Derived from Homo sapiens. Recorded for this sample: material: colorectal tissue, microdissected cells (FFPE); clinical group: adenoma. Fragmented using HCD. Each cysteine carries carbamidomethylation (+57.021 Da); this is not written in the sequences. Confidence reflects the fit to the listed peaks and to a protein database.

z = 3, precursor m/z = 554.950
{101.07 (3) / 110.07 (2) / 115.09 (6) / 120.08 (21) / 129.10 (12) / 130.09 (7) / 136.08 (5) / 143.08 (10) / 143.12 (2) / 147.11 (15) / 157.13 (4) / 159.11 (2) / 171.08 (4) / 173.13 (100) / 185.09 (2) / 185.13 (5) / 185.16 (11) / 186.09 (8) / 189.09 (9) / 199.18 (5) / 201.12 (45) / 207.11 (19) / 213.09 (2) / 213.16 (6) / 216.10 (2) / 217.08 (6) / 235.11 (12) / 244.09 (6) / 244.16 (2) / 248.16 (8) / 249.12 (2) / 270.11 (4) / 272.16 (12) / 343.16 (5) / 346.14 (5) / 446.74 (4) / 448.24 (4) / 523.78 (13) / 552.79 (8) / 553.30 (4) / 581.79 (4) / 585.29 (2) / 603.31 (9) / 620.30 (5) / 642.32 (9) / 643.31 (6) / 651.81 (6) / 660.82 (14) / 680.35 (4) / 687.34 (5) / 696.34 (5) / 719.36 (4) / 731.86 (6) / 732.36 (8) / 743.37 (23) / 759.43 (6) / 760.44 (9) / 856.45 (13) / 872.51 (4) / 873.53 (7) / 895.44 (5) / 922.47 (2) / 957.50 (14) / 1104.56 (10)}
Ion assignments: {"y1": 147.11, "y2": 248.16, "y4": 448.24, "y5": 585.29, "y6": 642.32, "y7": 743.37, "y8": 856.45, "y9": 957.50, "y10": 1104.56, "y10^2+": 552.79, "y11^2+": 603.31, "y12^2+": 660.82, "y13^2+": 696.34, "y14^2+": 731.86, "b2": 201.12, "b3": 272.16, "y1-H2O": 129.10, "y1-NH3": 130.09, "y12-H2O^2+": 651.81, "y13-H2O^2+": 687.34, "a2": 173.13, "a3": 244.16, "int(AA-CO)": 115.09, "int(AA)": 143.08, "int(LA-CO)": 157.13, "int(LA)": 185.13, "int(N[+0.9840]T-CO)": 189.09, "int(N[+0.9840]T)": 217.08, "int(TF)": 249.12, "Imm-H": 110.07, "Imm-F": 120.08, "y14^2+ isotope": 732.36}
Putative peptide: SLAAN[+0.9840]TFTITGHAETK (confidence 99%)
Elemental formula: C72H115N19O26
Theoretical neutral mass: 1661.8261 Da
Bonds covered: 13 of 15
Order not shown by the fragments: S1-L2, A13-E14